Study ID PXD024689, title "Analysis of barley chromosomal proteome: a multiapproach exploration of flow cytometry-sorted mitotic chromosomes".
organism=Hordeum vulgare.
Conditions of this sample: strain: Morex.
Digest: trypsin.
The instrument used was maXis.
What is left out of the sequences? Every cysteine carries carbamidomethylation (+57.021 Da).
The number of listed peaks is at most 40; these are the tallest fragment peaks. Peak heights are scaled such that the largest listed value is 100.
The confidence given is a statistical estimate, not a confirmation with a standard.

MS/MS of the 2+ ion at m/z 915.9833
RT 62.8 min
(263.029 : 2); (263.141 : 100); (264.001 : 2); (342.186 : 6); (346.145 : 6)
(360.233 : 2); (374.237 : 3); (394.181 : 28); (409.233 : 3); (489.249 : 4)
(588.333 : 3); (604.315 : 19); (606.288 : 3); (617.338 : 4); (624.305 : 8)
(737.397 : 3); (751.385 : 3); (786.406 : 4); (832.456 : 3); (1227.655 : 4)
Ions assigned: 263.141 y2, 394.181 y3, 604.315 y5, 751.385 y6, 624.305 b5, 737.397 b6, 1227.655 b10, 606.288 b5-H2O, 342.186 int(PIM)
Candidates, best first:
- FIFSEISQKFPIMPF (prob. 90%)
PTMs: none
Formula: C91H131N17O21S
Precursor error: +5.1 ppm
Share of listed intensity explained: 83%
Cleavages seen: 6 of 14
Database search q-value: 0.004
Protein match: ERBB-3 BINDING PROTEIN 1 (LOC123441079, A0A8I6WJQ9)
Protein positions: 263-277
Species: Hordeum vulgare
Measured neutral mass: 1829.952 Da
Peptide ends: one end was not made by the enzyme
Order not fixed by the main ion series: F1-E5, S7-K9, P11-I12, P14-F15